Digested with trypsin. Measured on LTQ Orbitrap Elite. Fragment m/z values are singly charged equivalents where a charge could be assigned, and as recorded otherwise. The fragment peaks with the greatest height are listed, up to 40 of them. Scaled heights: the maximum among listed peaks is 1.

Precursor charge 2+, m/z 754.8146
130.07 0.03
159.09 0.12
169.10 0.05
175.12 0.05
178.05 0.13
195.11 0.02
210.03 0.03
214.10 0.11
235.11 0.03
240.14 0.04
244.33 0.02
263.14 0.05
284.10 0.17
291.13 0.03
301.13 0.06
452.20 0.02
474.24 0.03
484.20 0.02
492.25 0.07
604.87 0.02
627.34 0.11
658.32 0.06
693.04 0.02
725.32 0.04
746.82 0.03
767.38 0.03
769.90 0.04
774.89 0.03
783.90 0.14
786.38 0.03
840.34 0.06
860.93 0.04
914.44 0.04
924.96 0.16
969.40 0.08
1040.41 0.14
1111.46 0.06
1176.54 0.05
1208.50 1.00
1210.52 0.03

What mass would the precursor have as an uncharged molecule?
Neutral mass: 1507.615 Da; formula: (m/z − 1.00728) × 2.

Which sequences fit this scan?
* WNPAAEDQC[Carbamidomethyl]FDR [near certain]

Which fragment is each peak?
159.09: imm W; 169.10: int(PA); 175.12: y1+; 240.14: int(PAA); 284.10: b2-NH3+; 301.13: b2+; 452.20: b4-NH3+; 725.32: y5+; 840.34: y6+; 969.40: y7+; 1040.41: y8+; 1111.46: y9+; 1208.50: y10+

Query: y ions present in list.
y1, y5, y6, y7, y8, y9 and y10.